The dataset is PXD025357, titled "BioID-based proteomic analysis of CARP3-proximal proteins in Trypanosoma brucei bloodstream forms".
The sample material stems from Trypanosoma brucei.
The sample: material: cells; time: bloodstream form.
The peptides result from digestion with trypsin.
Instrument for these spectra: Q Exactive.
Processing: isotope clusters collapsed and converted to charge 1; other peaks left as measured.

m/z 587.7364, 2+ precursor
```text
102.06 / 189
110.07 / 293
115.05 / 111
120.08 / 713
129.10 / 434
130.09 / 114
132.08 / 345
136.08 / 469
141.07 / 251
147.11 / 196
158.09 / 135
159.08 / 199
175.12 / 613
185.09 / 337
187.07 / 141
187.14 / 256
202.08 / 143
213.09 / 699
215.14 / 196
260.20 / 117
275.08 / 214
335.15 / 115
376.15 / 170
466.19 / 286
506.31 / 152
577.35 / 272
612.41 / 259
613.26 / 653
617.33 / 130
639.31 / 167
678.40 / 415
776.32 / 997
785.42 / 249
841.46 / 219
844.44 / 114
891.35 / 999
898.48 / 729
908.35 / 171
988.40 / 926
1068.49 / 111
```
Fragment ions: imm. F at 120.08 | imm. Y at 136.08 | y1-17 at 158.09 | a2 at 159.08 | y1 at 175.12 | int(DP-28) at 185.09 | b2 at 187.07 | int(DP) at 213.09 | y2 at 335.15 | int(PDY) at 376.15 | y3 at 466.19 | y4 at 613.26 | y5 at 776.32 | y6 at 891.35 | y7 at 988.40
Candidates:
1) ADPDYFMC(cam)R | 0.99
Modifications: carbamidomethylation on C8 | Calculated mass: 1173.4583 Da | Precursor mass error: -0.1 ppm | Share of listed intensity explained: 56% | Backbone bonds with an ion: 7 of 8 | Organism: Trypanosoma brucei | Precursor neutral mass: 1173.458 Da